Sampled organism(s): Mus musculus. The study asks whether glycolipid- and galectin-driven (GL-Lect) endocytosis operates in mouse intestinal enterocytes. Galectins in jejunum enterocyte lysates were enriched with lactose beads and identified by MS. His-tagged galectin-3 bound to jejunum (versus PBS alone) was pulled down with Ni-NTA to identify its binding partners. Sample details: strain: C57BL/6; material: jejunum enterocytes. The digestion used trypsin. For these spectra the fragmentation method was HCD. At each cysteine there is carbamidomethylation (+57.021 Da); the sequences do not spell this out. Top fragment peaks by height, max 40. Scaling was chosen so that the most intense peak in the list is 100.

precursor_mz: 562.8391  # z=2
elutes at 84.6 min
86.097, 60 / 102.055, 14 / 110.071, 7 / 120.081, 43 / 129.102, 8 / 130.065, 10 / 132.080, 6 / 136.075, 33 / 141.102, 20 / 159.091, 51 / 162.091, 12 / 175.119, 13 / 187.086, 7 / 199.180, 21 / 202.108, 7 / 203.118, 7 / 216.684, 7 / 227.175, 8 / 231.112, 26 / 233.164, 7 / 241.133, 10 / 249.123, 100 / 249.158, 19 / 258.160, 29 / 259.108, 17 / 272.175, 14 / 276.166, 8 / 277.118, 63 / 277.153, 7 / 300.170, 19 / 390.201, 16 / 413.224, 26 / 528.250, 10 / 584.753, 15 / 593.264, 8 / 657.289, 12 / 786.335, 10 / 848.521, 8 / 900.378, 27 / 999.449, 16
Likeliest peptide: YLFALLVGTK
Est. probability: 0.60
Precursor neutral mass: 1123.664 Da
Peak annotations: 86.097 -> imm(L/I); 120.081 -> imm(F); 129.102 -> y1-H2O; 136.075 -> imm(Y); 249.158 -> a2; 277.153 -> b2; 848.521 -> y8